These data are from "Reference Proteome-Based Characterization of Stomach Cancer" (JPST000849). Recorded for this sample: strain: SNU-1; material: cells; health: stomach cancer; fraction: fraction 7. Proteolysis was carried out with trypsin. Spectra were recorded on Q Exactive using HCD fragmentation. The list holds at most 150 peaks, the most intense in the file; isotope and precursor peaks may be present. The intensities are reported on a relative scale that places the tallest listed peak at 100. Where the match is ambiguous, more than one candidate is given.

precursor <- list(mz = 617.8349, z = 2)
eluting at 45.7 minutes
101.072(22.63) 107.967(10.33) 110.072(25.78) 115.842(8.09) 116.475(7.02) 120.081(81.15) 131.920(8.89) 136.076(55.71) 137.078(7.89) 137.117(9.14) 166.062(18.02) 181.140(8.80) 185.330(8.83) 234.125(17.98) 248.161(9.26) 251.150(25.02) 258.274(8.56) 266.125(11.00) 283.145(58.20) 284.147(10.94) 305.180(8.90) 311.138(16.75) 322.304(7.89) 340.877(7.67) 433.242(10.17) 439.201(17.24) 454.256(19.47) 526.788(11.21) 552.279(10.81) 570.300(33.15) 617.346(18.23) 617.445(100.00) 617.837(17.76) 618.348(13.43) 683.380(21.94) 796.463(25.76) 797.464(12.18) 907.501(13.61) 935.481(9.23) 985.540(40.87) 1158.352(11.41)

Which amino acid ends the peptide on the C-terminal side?
K, that is, lysine.

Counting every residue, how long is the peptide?
A total of 10 residues.

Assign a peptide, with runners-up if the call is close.
1. FYQLIHQGTK 99%

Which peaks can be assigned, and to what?
- 248.161: y2
- 305.180: y3
- 433.242: y4
- 570.300: y5
- 683.380: y6
- 796.463: y7
- 311.138: b2
- 439.201: b3
- 552.279: b4
- 907.501: y8-NH3
- 454.256: y8-NH3(2+)
- 283.145: a2
- 251.150: int IH
- 266.125: int HQ
- 101.072: immonium Q
- 110.072: immonium H
- 120.081: immonium F
- 136.076: immonium Y
- 137.078: immonium Y+i
- 284.147: a2+i
- 797.464: y7+i